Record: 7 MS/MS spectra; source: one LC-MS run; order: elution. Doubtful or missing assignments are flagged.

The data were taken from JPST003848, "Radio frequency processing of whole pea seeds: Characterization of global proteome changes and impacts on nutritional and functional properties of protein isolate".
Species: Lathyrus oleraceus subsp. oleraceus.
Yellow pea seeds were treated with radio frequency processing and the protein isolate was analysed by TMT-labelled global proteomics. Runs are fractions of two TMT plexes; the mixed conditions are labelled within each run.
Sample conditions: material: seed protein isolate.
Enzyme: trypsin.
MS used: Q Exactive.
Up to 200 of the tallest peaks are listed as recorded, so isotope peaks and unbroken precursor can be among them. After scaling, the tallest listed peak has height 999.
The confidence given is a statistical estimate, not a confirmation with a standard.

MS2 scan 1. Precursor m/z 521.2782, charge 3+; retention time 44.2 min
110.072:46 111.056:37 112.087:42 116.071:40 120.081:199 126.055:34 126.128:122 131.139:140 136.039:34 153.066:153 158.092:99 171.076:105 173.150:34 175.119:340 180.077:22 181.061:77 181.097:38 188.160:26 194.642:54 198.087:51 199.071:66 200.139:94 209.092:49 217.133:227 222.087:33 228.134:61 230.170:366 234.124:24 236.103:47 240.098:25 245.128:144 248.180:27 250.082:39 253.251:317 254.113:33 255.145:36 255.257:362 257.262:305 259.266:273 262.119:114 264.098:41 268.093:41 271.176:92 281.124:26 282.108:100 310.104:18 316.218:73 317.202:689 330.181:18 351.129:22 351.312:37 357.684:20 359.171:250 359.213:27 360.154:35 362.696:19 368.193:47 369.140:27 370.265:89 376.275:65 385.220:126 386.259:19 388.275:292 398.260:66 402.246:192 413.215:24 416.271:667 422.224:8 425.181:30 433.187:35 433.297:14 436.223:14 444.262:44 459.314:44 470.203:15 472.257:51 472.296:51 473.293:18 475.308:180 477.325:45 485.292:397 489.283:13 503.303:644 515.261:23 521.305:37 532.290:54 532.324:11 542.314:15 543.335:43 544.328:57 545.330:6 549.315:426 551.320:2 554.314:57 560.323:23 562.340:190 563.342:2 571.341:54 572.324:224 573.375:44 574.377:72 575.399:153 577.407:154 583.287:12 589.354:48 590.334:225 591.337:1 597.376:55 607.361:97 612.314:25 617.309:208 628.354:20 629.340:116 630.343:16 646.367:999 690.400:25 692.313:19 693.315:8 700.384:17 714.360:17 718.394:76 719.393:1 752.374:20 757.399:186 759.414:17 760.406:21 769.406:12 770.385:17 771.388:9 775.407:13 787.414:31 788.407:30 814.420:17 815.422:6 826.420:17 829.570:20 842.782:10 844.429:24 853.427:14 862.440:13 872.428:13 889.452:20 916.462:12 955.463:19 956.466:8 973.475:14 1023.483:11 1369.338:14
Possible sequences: {"[+229.1629]-SVSSQSE[-18.0106]PFNLR": 0.65, "[+229.1629]-SVSSQS[-18.0106]EPFNLR": 0.20}
The doubt is over which residue is modified.
Observed mass: 1560.813 Da
Matched peaks, taking the likeliest candidate: 112.09 -> immonium R-NH3, 120.08 -> immonium F, 126.13 -> reporter, 131.14 -> reporter, 158.09 -> y1-NH3, 171.08 -> internal SE[-18.0106]-CO, 175.12 -> y1, 181.06 -> internal SE[-18.0106]-H2O, 181.10 -> internal E[-18.0106]P-CO, 199.07 -> internal SE[-18.0106], 200.14 -> internal NL-CO, 209.09 -> internal E[-18.0106]P, 217.13 -> internal PF-CO, 228.13 -> internal NL, 230.17 -> intact tag, 234.12 -> internal FN-CO, 245.13 -> internal PF, 262.12 -> internal FN, 271.18 -> y2-NH3, 317.20 -> b1, 359.17 -> internal PFN, 385.22 -> y3-NH3, 388.28 -> a2, 398.26 -> b2-H2O, 402.25 -> y3, 416.27 -> b2, 470.20 -> internal E[-18.0106]PFN, 472.26 -> internal PFNL, 475.31 -> a3, 485.29 -> b3-H2O, 503.30 -> b3, 532.29 -> y4-NH3, 549.32 -> y4, 562.34 -> a4, 563.34 -> a4 13C, 572.32 -> b4-H2O, 590.33 -> b4, 591.34 -> b4 13C, 629.34 -> y5-NH3, 630.34 -> y5-NH3 13C, 646.37 -> y5, 690.40 -> a5, 700.38 -> b5-H2O, 718.39 -> b5, 719.39 -> b5 13C, 757.40 -> y6, 787.41 -> b6-H2O, 826.42 -> y7-H2O, 844.43 -> y7, 916.46 -> b7, 955.46 -> y8-NH3, 956.47 -> y8-NH3 13C

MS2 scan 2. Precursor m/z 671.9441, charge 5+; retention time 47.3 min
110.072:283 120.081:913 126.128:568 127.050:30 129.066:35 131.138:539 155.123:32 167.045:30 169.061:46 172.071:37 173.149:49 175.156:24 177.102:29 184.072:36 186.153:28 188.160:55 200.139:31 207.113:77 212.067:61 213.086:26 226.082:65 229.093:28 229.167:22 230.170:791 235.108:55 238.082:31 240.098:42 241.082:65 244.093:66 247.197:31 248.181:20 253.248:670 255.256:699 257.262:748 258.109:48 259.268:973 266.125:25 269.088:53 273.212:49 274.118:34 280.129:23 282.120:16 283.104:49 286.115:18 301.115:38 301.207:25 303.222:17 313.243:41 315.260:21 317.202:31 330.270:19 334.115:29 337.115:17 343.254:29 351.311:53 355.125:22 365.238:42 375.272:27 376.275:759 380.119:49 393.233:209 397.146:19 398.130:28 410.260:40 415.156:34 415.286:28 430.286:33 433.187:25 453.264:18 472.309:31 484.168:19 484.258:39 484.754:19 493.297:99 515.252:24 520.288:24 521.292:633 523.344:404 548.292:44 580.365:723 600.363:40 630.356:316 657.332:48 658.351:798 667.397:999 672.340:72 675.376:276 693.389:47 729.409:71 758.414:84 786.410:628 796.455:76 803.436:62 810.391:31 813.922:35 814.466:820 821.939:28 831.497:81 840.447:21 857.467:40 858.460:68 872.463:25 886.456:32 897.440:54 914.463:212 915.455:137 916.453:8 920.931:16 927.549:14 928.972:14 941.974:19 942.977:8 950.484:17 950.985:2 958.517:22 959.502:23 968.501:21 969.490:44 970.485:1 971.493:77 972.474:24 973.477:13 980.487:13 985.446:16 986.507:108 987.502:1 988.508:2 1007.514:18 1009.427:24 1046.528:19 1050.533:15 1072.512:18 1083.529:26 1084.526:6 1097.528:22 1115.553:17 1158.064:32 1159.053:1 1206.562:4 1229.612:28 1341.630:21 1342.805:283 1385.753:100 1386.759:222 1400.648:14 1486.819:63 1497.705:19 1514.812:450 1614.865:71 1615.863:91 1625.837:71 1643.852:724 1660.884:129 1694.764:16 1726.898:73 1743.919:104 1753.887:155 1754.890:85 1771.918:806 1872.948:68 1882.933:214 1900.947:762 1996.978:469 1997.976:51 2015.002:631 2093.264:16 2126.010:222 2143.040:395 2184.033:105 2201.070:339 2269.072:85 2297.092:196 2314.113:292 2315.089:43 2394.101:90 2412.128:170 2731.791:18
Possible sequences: {"[+229.1629]-YQHQQGGK[+229.1629]Q[+0.9840]EQENEGNNIFSGFK[+229.1629]": 0.90, "[+229.1629]-YQHQQGGK[+229.1629]QEQ[+0.9840]ENEGNNIFSGFK[+229.1629]": 0.05}
The doubt is over which residue is modified.
Formula: C138[13C]12H226N37[15N]3O47
Observed mass: 3354.684 Da
Residues whose order the peaks leave open: G7-K8, E14-G15
Matched peaks, taking the likeliest candidate: 110.07 -> immonium H, 120.08 -> immonium F, 126.13 -> reporter, 131.14 -> reporter, 172.07 -> internal GN, 207.11 -> internal FS-CO, 226.08 -> internal EN-H2O, 229.09 -> internal NN, 230.17 -> intact tag, 235.11 -> internal FS, 240.10 -> internal EQ-H2O, 244.09 -> internal EN, 258.11 -> internal EQ, 266.13 -> internal QH, 283.10 -> internal NEG-H2O, 286.12 -> internal GNN, 301.12 -> internal NEG, 365.24 -> a1, 376.28 -> y1, 393.23 -> b1, 415.16 -> internal NEGN, 415.29 -> internal GK[+229.1629], 472.31 -> internal GGK[+229.1629], 493.30 -> a2, 521.29 -> b2, 523.34 -> y2, 580.37 -> y3, 600.36 -> internal QGGK[+229.1629], 630.36 -> a3, 658.35 -> b3, 667.40 -> y4, 693.39 -> b8++, 758.41 -> a4, 786.41 -> b4, 796.46 -> y5-H2O, 810.39 -> b17+++, 813.92 -> b10-NH3++, 814.47 -> y5, 886.46 -> b11++, 897.44 -> b5-NH3, 914.46 -> b5, 927.55 -> y6, 941.97 -> b12-H2O++, 971.49 -> b6, 1158.06 -> b16++, 1206.56 -> b17-NH3++, 1486.82 -> a9, 1514.81 -> b9, 1615.86 -> a10, 1625.84 -> b10-H2O, 1643.85 -> b10, 1743.92 -> a11, 1753.89 -> b11-H2O, 1754.89 -> b11-H2O 13C, 1771.92 -> b11, 1882.93 -> b12-H2O, 1900.95 -> b12, 1996.98 -> b13-H2O, 1997.98 -> b13-H2O 13C, 2015.00 -> b13, 2184.03 -> b15-NH3, 2201.07 -> b15, 2297.09 -> b16-H2O, 2412.13 -> b17-NH3

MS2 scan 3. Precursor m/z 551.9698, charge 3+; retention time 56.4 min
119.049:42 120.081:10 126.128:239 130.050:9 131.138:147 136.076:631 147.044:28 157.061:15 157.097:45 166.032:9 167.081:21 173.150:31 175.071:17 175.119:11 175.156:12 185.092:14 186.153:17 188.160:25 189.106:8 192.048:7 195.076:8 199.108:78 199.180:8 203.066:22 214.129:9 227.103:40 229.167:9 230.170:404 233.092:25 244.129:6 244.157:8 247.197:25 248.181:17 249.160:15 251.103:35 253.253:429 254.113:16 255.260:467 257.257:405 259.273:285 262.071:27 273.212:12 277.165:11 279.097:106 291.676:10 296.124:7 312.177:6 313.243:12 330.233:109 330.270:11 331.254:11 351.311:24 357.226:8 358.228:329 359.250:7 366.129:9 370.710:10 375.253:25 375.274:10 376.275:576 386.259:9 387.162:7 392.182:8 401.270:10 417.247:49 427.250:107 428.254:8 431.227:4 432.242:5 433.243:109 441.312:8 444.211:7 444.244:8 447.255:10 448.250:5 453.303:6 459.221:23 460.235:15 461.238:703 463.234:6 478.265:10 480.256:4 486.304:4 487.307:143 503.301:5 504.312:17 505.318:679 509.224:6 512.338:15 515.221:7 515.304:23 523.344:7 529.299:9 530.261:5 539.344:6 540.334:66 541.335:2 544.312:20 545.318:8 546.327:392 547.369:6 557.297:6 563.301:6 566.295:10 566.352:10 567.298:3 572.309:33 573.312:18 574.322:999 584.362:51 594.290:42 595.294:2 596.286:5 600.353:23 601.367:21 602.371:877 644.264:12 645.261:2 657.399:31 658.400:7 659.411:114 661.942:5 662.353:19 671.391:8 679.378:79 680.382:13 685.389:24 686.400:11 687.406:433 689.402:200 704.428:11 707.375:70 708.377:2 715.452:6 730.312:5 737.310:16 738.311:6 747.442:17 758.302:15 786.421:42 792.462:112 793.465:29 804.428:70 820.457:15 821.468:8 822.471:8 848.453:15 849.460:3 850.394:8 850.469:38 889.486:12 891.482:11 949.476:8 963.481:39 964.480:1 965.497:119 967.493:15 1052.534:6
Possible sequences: {"[+229.1629]-QCLIYDSPEK[+229.1629]": 0.90}
Observed mass: 1652.888 Da
Matched peaks: 126.13 -> reporter, 131.14 -> reporter, 136.08 -> immonium Y, 157.10 -> internal SP-CO, 167.08 -> internal SP-H2O, 175.07 -> internal DS-CO, 185.09 -> internal SP, 199.11 -> internal PE-CO, 203.07 -> internal DS, 227.10 -> internal PE, 230.17 -> intact tag, 244.16 -> y2-H2O++, 251.10 -> internal YD-CO, 279.10 -> internal YD, 330.23 -> a1, 358.23 -> b1, 359.25 -> y1-NH3, 366.13 -> internal YDS, 376.28 -> y1, 392.18 -> internal IYD, 433.24 -> a2, 444.21 -> b2-NH3, 461.24 -> b2, 487.31 -> y2-H2O, 505.32 -> y2, 546.33 -> a3, 557.30 -> b3-NH3, 574.32 -> b3, 584.36 -> y3-H2O, 602.37 -> y3, 659.41 -> a4, 671.39 -> y4-H2O, 687.41 -> b4, 689.40 -> y4, 786.42 -> y5-H2O, 804.43 -> y5, 822.47 -> a5, 850.47 -> b5, 949.48 -> y6-H2O, 965.50 -> b6, 967.49 -> y6, 1052.53 -> b7

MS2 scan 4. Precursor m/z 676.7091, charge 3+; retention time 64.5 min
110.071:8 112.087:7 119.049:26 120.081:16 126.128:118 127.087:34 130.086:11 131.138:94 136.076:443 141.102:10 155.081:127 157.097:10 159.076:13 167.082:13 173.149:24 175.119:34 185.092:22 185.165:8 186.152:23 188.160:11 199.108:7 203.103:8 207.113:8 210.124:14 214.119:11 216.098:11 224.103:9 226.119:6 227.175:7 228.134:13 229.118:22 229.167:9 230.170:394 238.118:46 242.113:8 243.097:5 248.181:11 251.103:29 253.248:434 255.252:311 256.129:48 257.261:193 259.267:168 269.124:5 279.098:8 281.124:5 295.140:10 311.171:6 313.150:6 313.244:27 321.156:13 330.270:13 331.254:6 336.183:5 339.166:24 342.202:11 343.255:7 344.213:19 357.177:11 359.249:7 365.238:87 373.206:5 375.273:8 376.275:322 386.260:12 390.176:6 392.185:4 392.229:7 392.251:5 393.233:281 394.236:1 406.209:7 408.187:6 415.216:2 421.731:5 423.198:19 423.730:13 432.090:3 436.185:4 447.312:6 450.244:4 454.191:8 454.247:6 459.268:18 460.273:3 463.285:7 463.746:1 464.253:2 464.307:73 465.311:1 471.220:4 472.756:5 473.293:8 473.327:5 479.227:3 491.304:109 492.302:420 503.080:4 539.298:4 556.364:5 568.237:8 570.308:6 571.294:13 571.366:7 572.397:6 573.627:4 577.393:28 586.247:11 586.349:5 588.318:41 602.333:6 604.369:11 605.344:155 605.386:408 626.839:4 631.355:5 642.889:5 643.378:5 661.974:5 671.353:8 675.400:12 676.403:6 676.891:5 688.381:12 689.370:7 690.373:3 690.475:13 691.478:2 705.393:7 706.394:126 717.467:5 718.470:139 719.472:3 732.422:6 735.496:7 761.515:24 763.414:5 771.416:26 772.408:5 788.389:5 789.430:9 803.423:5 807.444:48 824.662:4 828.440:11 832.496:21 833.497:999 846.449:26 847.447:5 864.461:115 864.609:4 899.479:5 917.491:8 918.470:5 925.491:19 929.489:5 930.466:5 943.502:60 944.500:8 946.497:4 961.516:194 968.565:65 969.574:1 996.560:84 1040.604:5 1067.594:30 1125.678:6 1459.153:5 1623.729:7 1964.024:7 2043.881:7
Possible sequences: unassigned
Observed mass: 2027.105 Da

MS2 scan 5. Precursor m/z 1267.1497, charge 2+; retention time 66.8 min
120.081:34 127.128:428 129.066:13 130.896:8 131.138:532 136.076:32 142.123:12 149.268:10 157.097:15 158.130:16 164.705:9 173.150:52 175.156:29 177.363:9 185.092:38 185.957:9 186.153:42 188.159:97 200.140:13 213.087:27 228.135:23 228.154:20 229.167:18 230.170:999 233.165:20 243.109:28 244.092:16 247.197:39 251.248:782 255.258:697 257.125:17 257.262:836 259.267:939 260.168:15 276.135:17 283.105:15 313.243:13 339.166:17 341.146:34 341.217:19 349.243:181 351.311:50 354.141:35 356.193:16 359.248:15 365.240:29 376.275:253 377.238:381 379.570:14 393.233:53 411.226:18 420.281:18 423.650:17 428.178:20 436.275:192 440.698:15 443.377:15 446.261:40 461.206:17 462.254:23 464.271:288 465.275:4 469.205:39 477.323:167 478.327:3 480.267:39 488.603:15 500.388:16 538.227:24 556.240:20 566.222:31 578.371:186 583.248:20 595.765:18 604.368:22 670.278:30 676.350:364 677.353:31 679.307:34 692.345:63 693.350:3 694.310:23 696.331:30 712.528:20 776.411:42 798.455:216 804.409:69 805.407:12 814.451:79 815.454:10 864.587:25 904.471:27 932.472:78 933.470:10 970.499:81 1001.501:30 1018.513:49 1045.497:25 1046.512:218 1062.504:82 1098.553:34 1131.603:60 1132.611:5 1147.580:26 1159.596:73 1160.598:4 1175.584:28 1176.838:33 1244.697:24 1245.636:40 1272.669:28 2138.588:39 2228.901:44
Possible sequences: unassigned
Observed mass: 2532.285 Da

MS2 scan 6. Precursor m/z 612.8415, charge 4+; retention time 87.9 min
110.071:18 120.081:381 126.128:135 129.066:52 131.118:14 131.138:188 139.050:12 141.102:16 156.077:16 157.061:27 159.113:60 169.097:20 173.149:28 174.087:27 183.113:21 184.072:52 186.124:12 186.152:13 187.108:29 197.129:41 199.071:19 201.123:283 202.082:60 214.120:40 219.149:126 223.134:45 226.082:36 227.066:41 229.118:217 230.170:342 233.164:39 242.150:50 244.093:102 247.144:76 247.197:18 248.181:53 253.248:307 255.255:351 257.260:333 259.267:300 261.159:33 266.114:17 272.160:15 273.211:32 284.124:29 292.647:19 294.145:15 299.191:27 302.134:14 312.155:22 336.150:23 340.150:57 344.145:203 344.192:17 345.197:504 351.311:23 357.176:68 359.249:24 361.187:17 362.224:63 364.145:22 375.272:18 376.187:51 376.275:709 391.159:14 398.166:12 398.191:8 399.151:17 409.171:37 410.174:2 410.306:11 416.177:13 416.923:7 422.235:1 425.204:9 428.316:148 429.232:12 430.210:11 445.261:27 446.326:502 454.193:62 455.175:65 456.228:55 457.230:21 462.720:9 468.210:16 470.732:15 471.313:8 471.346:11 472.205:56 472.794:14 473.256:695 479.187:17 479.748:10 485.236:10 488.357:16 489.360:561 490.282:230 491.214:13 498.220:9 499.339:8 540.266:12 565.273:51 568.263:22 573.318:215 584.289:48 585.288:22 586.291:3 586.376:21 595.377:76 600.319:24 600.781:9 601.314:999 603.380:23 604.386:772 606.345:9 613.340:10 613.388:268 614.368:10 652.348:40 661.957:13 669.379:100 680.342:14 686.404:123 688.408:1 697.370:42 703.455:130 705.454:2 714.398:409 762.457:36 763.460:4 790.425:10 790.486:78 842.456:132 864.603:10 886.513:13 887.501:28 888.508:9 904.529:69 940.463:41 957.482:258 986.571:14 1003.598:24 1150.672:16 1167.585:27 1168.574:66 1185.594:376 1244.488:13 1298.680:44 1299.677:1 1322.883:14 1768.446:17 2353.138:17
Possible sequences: {"[+229.1629]-N[+0.9840]QQLQDLDLFVNSVDLK[+229.1629]": 0.50, "[+229.1629]-N[+0.9840]QQLQDLDIFVNSVDIK[+229.1629]": 0.50}
The sequence fits with Ile and with Leu.
Observed mass: 2447.337 Da
Matched peaks, taking the likeliest candidate: 120.08 -> immonium F, 126.13 -> reporter, 131.14 -> reporter, 159.11 -> internal SV-CO, 169.10 -> internal SV-H2O, 174.09 -> internal NS-CO, 184.07 -> internal NS-H2O, 186.12 -> internal VN-CO, 187.11 -> internal SV, 201.12 -> internal DL-CO, 202.08 -> internal NS, 214.12 -> internal VN, 219.15 -> internal FV-CO, 229.12 -> internal DL, 230.17 -> intact tag, 233.16 -> internal LF-CO, 242.15 -> internal QL, 244.09 -> internal QD, 247.14 -> internal FV, 261.16 -> internal LF, 284.12 -> internal SVD-H2O, 302.13 -> internal SVD, 344.15 -> internal DLD, 345.20 -> b1, 357.18 -> internal LQD, 359.25 -> y1-NH3, 361.19 -> internal FVN, 376.19 -> internal DLF, 376.28 -> y1, 416.18 -> internal NSVD, 445.26 -> a2, 456.23 -> b2-NH3, 457.23 -> internal DLDL, 471.35 -> y2-H2O, 472.21 -> internal QDLD, 473.26 -> b2, 485.24 -> internal QLQD, 489.36 -> y2, 573.32 -> a3, 584.29 -> b3-NH3, 585.29 -> b3-NH3 13C, 586.29 -> b3-NH3 13C2, 586.38 -> y3-H2O, 601.31 -> b3, 604.39 -> y3, 686.40 -> a4, 697.37 -> b4-NH3, 703.46 -> y4, 714.40 -> b4, 790.49 -> y5, 842.46 -> b5, 886.51 -> y6-H2O, 887.50 -> y6-NH3, 888.51 -> y6-NH3 13C, 904.53 -> y6, 940.46 -> b6-NH3, 957.48 -> b6, 986.57 -> y7-NH3, 1003.60 -> y7, 1150.67 -> y8, 1167.59 -> b8-H2O, 1168.57 -> b8-NH3, 1185.59 -> b8, 1298.68 -> b9, 1299.68 -> b9 13C

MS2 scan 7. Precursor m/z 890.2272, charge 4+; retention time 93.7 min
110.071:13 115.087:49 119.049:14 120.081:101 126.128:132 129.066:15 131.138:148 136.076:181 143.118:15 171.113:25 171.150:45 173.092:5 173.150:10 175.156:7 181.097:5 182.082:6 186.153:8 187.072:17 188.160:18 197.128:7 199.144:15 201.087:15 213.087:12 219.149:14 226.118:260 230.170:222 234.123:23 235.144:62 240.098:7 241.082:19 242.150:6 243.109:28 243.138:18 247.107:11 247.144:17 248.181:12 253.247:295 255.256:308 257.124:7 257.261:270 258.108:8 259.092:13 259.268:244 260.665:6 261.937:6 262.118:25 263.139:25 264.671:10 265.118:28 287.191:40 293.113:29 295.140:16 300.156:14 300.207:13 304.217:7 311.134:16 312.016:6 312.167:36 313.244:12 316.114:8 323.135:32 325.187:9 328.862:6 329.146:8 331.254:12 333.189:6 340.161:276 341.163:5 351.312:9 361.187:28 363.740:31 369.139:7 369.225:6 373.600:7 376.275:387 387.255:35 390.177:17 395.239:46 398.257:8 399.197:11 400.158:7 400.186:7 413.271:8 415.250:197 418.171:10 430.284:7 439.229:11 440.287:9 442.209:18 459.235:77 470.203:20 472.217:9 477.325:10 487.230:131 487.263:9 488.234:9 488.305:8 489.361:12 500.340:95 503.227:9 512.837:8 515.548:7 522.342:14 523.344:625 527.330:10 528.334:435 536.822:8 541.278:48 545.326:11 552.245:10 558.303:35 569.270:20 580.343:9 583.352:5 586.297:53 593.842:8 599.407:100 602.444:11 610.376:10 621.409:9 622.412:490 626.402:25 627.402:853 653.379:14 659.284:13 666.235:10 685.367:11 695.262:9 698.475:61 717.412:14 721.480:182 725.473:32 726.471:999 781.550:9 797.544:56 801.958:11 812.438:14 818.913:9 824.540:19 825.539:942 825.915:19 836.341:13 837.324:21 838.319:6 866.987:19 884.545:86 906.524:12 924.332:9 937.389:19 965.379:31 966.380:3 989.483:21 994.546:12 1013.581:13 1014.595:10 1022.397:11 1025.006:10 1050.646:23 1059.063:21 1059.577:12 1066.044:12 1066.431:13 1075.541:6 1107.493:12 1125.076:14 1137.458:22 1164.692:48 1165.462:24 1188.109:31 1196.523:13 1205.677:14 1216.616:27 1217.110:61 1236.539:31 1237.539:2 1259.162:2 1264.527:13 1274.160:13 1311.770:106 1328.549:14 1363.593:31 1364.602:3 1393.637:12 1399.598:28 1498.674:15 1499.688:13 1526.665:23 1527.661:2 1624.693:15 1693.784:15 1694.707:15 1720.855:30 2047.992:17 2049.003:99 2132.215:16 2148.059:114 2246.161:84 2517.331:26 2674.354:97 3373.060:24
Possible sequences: {"[+229.1629]-GQLVVVPQNFVVAEQAGEEEGLEYVVFK[+229.1629] plus a sodium ion in place of a proton (+21.982 Da), site not determined": 0.90}
Observed mass: 3556.880 Da
Matched peaks: 120.08 -> immonium F, 126.13 -> reporter, 129.07 -> internal AG, 131.14 -> reporter, 136.08 -> immonium Y, 143.12 -> internal VA-CO, 171.11 -> internal VA, 171.15 -> internal VV-CO, 187.07 -> internal GE, 197.13 -> internal VP, 199.14 -> internal VV, 219.15 -> internal FV-CO, 226.12 -> internal PQ, 230.17 -> intact tag, 234.12 -> internal NF-CO, 235.14 -> internal YV-CO, 240.10 -> internal AGE-H2O, 241.08 -> internal EE-H2O, 242.15 -> internal QL, 243.11 -> internal QN, 247.14 -> internal FV, 257.12 -> internal QAG, 258.11 -> internal AGE, 259.09 -> internal EE, 262.12 -> internal NF, 263.14 -> internal YV, 265.12 -> internal EY-CO, 287.19 -> b1, 293.11 -> internal EY, 300.16 -> internal EGL, 316.11 -> internal GEE, 325.19 -> internal VPQ, 340.16 -> internal PQN, 341.16 -> internal PQN 13C, 361.19 -> internal NFV, 376.28 -> y1, 387.26 -> a2, 390.18 -> internal QNF, 415.25 -> b2, 439.23 -> internal VPQN, 440.29 -> internal QLVV, 487.23 -> internal PQNF, 488.23 -> internal PQNF 13C, 500.34 -> a3, 523.34 -> y2, 528.33 -> b3, 586.30 -> internal PQNFV, 599.41 -> a4, 610.38 -> b4-NH3, 622.41 -> y3, 627.40 -> b4, 685.37 -> internal PQNFVV, 698.48 -> a5, 721.48 -> y4, 726.47 -> b5, 797.54 -> a6, 825.54 -> b6, 884.55 -> y5, 989.48 -> y15++, 1013.58 -> y6, 1025.01 -> y16++, 1050.65 -> b8, 1164.69 -> b9, 1311.77 -> b10, 2049.00 -> y16, 2148.06 -> y17, 2246.16 -> b19, 2674.35 -> b23